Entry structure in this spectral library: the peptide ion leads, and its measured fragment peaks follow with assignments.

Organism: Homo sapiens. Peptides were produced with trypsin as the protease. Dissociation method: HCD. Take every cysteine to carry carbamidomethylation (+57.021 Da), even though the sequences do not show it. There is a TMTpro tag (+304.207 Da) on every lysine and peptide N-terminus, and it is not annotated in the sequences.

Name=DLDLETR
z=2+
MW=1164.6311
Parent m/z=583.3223
110.07, 23
112.09, 6 (R-NH3 immonium)
116.07, 5
136.08, 6
158.09, 12 (y1-NH3)
175.12, 40 (y1)
185.06, 12
187.07, 18
187.14, 16
199.07, 6
201.12, 6
213.09, 6
215.14, 10
217.08, 23
229.12, 17
230.17, 11
233.18, 5
242.08, 12
245.08, 37
259.14, 10 (y2-NH3)
276.17, 55 (y2)
302.10, 14
305.21, 12 (cleaved tag)
330.17, 8
353.19, 6
367.19, 11
374.24, 5
392.25, 21 (a1)
400.22, 12
409.73, 10
420.24, 10 (b1)
451.32, 10
473.28, 6
493.29, 9
503.28, 5
518.29, 52 (y4)
521.29, 56
533.33, 4 (b2)
622.34, 21
632.32, 6
648.35, 37 (b3)
650.33, 100
705.38, 10
707.35, 15
715.36, 8
723.38, 18
733.37, 74
746.40, 39 (y6)
751.38, 94
761.43, 12 (b4)
836.47, 5
846.45, 5
864.46, 6
890.48, 12 (b5)
979.49, 18
987.47, 8
991.49, 5
993.49, 6
1003.50, 10
1004.50, 27
1005.50, 34
1008.51, 18
1009.51, 20
1010.52, 23
END
Confidence: very strong, 98%

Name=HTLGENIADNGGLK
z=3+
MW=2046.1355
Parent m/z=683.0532
187.07, 6 (internal GE)
200.14, 7
201.12, 4
215.14, 10 (internal TL)
221.64, 4 (b1 2+)
230.17, 6
243.13, 16
244.09, 4 (internal EN)
249.16, 4
263.16, 10 (b2-H2O 2+)
272.16, 18 (b2 2+)
301.11, 13 (internal GEN)
305.22, 8 (cleaved tag)
305.70, 5
306.69, 4
314.71, 8
319.70, 6 (b3-H2O 2+)
328.71, 8 (b3 2+)
332.11, 4
335.20, 5
357.22, 19 (b4 2+)
388.29, 5
407.74, 13
412.73, 4 (b5-H2O 2+)
414.20, 6 (internal LGEN)
414.28, 7 (a1)
421.74, 47 (b5 2+)
442.27, 27 (b1)
451.32, 65 (y1)
456.25, 11
464.76, 18
469.75, 13 (b6-H2O 2+)
470.25, 10 (b6-NH3 2+)
478.76, 100 (b6 2+)
499.29, 7
512.79, 10
521.30, 10
525.31, 7 (b2-H2O)
526.30, 4 (b7-H2O 2+)
535.30, 17 (b7 2+)
543.32, 26 (b2)
564.40, 16 (y2)
580.36, 12
621.43, 19 (y3)
628.33, 5 (b9 2+)
628.41, 4 (a3)
638.40, 7 (b3-H2O)
656.41, 22 (b3)
678.45, 27 (y4)
693.45, 6
713.43, 10 (b4)
775.46, 5 (y5-NH3)
792.49, 14 (y5)
808.47, 5
814.48, 4 (a5)
842.47, 16 (b5)
890.49, 8 (y6-NH3)
907.52, 17 (y6)
923.50, 5
956.51, 26 (b6)
961.53, 8 (y7-NH3)
978.55, 14 (y7)
1024.55, 6
1069.60, 4 (b7)
END
Confidence: very strong, 99%

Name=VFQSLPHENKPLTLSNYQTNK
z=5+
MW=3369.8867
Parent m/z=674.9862
110.07, 42 (H immonium)
120.08, 17 (F immonium)
136.08, 100 (Y immonium)
181.10, 7
230.17, 12
235.12, 11 (internal PH)
245.09, 8
305.21, 31 (cleaved tag)
374.72, 7
388.29, 36
404.28, 21 (b1)
418.30, 9
451.32, 56 (y1)
455.76, 10
492.28, 10
548.33, 7 (y2-NH3)
551.35, 14 (b2)
557.32, 7 (b7 2+)
557.82, 7 (b7 2+ isotope)
565.36, 48 (y2)
574.39, 9
597.01, 38 (b10 3+)
597.35, 54 (b10 3+ isotope)
602.35, 6
605.36, 7
621.84, 9 (b8 2+)
657.44, 10
658.06, 7
666.41, 58 (y3)
667.06, 14 (b12 3+)
667.40, 39
667.73, 18
677.40, 10
679.41, 9 (b3)
686.40, 9
694.74, 23
695.07, 37
700.74, 9 (b13 3+)
701.08, 24
732.43, 7
732.77, 11
738.44, 7 (b14 3+)
738.77, 12
748.43, 16 (b4-H2O)
751.34, 8
759.43, 7
761.44, 8
761.78, 21
766.44, 31 (b4)
768.44, 10
776.46, 16 (y4-H2O)
777.45, 14 (y4-NH3)
794.47, 7 (y4)
799.79, 15
805.46, 16 (b16 3+)
805.79, 35 (b16 3+ isotope)
850.41, 15
861.51, 11 (b5-H2O)
875.54, 11
879.53, 31 (b5)
895.02, 11 (b10 2+)
895.52, 13 (b10 2+ isotope)
910.51, 8 (internal PHENK)
1212.59, 10
END
Confidence: very strong, 99%

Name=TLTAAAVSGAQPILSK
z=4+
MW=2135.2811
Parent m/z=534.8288
115.09, 3 (internal AA-CO)
120.08, 4
143.08, 4 (internal AA)
143.12, 9 (internal AV-CO)
145.06, 10 (internal SG)
171.08, 6
171.11, 4 (internal AV)
183.15, 47 (internal PI-CO)
187.11, 8 (internal VS)
200.10, 12 (internal AQ)
211.14, 20 (internal PI)
216.10, 18 (internal SGA)
226.12, 6 (internal QP)
230.17, 4
233.12, 11
233.18, 5
257.12, 7 (internal GAQ)
301.70, 20
305.22, 7 (cleaved tag)
310.70, 5
315.17, 5 (internal TAAA)
324.23, 5 (internal PIL)
337.21, 42
339.20, 4 (internal QPI)
344.16, 14 (internal SGAQ)
346.22, 21
381.74, 42
388.29, 3
406.26, 22 (b1)
417.26, 26
431.29, 7 (y5 2+)
434.26, 12
441.21, 3
443.22, 5
451.32, 34 (y1)
466.79, 10
486.32, 4 (y6-H2O 2+)
501.30, 4
501.34, 3 (b2-H2O)
505.30, 17
519.35, 24 (b2)
531.31, 3
538.35, 100 (y2)
554.29, 3
574.33, 8
576.37, 4
602.38, 45 (b3-H2O)
620.40, 38 (b3)
633.43, 4 (y3-H2O)
647.41, 3
651.44, 86 (y3)
663.44, 5 (a4)
673.42, 10 (b4-H2O)
687.41, 6
691.43, 84 (b4)
762.47, 54 (b5)
764.52, 8 (y4)
816.44, 8
817.44, 8
833.51, 58 (b6)
843.57, 4 (y5-H2O)
861.57, 38 (y5)
902.51, 4
932.58, 6 (b7)
END
Confidence: very strong, 99%

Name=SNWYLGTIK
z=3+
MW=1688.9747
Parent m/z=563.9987
110.07, 5
119.05, 4
120.08, 11
136.08, 100 (Y immonium)
155.08, 2
159.08, 2 (internal GT)
159.09, 31 (W immonium)
169.13, 2
171.11, 2 (internal LG)
187.09, 2
187.14, 5
226.15, 5
230.17, 9
232.18, 3
233.18, 5
248.11, 3
249.16, 3
254.15, 4 (internal LGT-H2O)
260.11, 3
272.16, 2 (internal LGT)
282.71, 2 (y2 2+)
305.21, 10 (cleaved tag)
324.18, 5
332.69, 4
337.68, 4
338.17, 7
352.74, 4 (y4-H2O 2+)
388.29, 5
392.25, 6 (b1)
418.30, 2
450.32, 2
451.32, 71 (y1)
461.31, 3
478.29, 3 (a2)
484.26, 3
488.28, 3 (b2-H2O)
506.29, 43 (b2)
523.32, 3
546.39, 1 (y2-H2O)
547.34, 3
568.32, 2
575.31, 3
582.32, 3
610.35, 2
638.86, 1
664.37, 30 (a3)
665.45, 6 (y3)
687.40, 2
691.37, 2
692.37, 69 (b3)
698.38, 3
704.46, 10 (y4-H2O)
722.47, 21 (y4)
726.37, 7
810.43, 2
817.55, 4 (y5-H2O)
827.44, 10 (a4)
830.46, 2
835.55, 6 (y5)
838.40, 2 (b4-NH3)
855.43, 26 (b4)
967.51, 2
968.51, 3 (b5)
1108.57, 3 (b7-H2O)
END
Confidence: very strong, 99%

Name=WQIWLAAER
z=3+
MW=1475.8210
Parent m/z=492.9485
110.07, 18
115.09, 7 (internal AA-CO)
120.08, 17
136.08, 48
143.08, 9 (internal AA)
155.08, 9
157.13, 5
158.09, 4 (y1-NH3)
159.09, 100 (W immonium)
170.06, 10
173.09, 4 (internal AE-CO)
175.12, 32 (y1)
183.15, 9
187.09, 10
197.13, 4
201.09, 5 (internal AE)
211.14, 6
227.10, 5
227.75, 11
230.17, 4
232.15, 6
233.18, 6
246.15, 8
255.15, 6
269.12, 6
272.18, 11 (internal IW-CO)
273.67, 7
287.14, 7 (y2-NH3)
287.67, 8
296.18, 5
300.17, 9 (internal IW)
305.22, 19 (cleaved tag)
322.24, 8
358.17, 7 (y3-NH3)
364.21, 10
375.20, 10 (y3)
406.26, 7
418.30, 12
424.29, 10
429.21, 4 (y4-NH3)
446.24, 57 (y4)
451.32, 20
452.28, 43
463.30, 14 (a1)
490.30, 9
491.30, 36 (b1)
508.32, 20
531.39, 20
548.37, 16
549.38, 17
559.32, 59 (y5)
587.35, 8
591.36, 9 (a2)
615.35, 12
619.35, 73 (b2)
704.44, 11 (a3)
715.41, 5 (b3-NH3)
732.44, 34 (b3)
745.40, 41 (y6)
823.51, 7
824.51, 7
827.52, 5
828.52, 6
858.48, 9 (y7)
END
Confidence: very strong, 99%